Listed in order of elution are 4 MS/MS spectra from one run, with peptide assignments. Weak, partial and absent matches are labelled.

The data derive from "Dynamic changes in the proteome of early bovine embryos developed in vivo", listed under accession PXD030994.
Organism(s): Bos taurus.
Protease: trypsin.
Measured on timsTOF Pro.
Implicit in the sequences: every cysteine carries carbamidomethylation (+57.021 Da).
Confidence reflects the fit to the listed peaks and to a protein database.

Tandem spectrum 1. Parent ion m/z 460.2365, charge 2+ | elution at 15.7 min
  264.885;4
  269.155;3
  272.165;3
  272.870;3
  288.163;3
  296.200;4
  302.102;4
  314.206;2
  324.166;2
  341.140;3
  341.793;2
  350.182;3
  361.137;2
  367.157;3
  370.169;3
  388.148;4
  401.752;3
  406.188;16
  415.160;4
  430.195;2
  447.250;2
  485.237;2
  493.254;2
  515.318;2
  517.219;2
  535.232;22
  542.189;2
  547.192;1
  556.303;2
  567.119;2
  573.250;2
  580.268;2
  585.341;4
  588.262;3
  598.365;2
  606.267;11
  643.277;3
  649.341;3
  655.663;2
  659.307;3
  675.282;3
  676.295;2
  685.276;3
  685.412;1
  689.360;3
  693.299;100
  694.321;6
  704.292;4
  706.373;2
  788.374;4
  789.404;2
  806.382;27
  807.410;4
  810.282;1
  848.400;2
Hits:
* IISAEGDSK, probability 0.99
PTMs: none
Cleavages seen: 5 of 8
Protein match: Prohibitin 1 (PHB1, Q3T165)
Order taken from the database: G6-K9
Peaks accounted for: y7 at 693.299, y8 at 806.382, y5 at 535.232, y4 at 406.188, y6 at 606.267, y8-H2O at 788.374, y6-H2O at 588.262, y7-H2O at 675.282, y5-H2O at 517.219, b3 at 314.206

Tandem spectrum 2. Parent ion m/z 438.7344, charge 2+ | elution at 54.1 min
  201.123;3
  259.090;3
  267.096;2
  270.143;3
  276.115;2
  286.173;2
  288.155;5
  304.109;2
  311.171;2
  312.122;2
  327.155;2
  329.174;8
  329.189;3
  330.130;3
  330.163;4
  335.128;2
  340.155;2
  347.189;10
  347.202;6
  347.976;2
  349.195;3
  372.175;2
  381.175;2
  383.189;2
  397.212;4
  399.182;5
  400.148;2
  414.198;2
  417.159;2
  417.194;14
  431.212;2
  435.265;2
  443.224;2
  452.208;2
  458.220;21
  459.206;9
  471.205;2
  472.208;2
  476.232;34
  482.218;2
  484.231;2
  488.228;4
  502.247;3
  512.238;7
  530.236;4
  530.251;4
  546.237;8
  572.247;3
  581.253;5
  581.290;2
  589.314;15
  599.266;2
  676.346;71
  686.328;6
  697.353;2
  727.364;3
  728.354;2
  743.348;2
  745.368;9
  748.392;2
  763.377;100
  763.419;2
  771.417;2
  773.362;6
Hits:
* LSSLEEAK, probability 0.99
PTMs: none
Cleavages seen: 5 of 7
Protein match: Clusterin (CLU, P17697)
Order taken from the database: E6-K8
Peaks accounted for: y7 at 763.377, y6 at 676.346, y4 at 476.232, y4-H2O at 458.220, y5 at 589.314, int. SSLE at 417.194, y3 at 347.189, y7-H2O at 745.368, y4-NH3 at 459.206, b3 at 288.155, y3-NH3 at 330.163, b2 at 201.123, b3-H2O at 270.143, int. EE at 259.090, int. LEE at 372.175

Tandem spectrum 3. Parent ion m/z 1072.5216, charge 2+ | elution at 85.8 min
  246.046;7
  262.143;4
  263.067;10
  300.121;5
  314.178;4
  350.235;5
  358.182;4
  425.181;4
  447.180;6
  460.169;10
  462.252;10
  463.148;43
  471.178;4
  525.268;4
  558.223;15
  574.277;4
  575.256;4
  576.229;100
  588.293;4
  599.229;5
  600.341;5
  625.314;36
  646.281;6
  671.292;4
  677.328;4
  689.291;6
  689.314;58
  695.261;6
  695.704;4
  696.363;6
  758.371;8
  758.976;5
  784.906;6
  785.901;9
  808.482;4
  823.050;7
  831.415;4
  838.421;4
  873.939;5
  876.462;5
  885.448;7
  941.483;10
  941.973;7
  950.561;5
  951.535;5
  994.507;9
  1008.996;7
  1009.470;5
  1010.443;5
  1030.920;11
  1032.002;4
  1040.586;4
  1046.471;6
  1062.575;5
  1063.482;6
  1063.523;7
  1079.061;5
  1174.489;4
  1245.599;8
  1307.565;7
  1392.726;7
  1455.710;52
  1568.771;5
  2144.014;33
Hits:
* DM[+15.9949]EALLPLM[+31.9898]NMVIYSIDK, probability 0.50
* DM[+15.9949]EALLPLMNM[+31.9898]VIYSIDK, probability 0.35
The peaks do not settle the modification site.
Protein match: PAT complex subunit CCDC47 (CCDC47, Q3ZC50)
Peaks accounted for (top candidate): b5 at 576.229, b6 at 689.314, y12 at 1455.710, b4 at 463.148, y5 at 625.314, precursor at 2144.014, b5-H2O at 558.223, b2 at 263.067, y16²⁺ at 941.483, y4 at 462.252, y10 at 1245.599, precursor-H2O²⁺ at 1063.523, b11 at 1307.565, y13²⁺ at 784.906, y13 at 1568.771, y2 at 262.143, b6-H2O at 671.292

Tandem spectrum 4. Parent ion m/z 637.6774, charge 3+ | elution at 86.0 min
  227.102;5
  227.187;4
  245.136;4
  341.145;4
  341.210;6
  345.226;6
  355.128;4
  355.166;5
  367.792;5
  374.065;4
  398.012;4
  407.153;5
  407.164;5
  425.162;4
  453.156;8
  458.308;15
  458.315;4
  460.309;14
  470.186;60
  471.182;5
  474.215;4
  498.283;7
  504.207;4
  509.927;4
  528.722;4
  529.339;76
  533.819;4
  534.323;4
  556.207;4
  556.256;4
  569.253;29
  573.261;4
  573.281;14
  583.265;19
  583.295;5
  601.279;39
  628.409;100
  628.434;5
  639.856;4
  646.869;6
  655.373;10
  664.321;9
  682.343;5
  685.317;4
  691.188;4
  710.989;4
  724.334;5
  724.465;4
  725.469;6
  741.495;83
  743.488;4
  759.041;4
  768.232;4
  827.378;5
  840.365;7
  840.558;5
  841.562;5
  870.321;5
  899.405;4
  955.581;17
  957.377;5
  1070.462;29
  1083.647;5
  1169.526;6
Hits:
* LSEN[+0.9840]GVPEQDVLVAIGLR isolated at M+1, probability 0.90
PTMs: deamidation on N4
Cleavages seen: 9 of 17
Protein match: Hyaluronan and proteoglycan link protein 3 (HAPLN3, A5PK97)
Order taken from the database: L1-V6, P7-E8, G16-R18
Peaks accounted for: y6 at 628.409, y7 at 741.495, y5 at 529.339, int. PEQD at 470.186, b6 at 601.279, int. PEQDV at 569.253, b10 at 1070.462, b6-H2O at 583.265, y9 at 955.581, y4 at 458.308, a6 at 573.281, y12²⁺ at 655.373, y3 at 345.226, b11 at 1169.526, y12-NH3²⁺ at 646.869, y7-NH3 M+1 at 725.469, y10 at 1083.647, int. PE at 227.102, b8 at 827.378, y8 M+1 at 841.562, y8 at 840.558, y10-NH3²⁺ M+1 at 534.323, y7-NH3 at 724.465, y10-NH3²⁺ at 533.819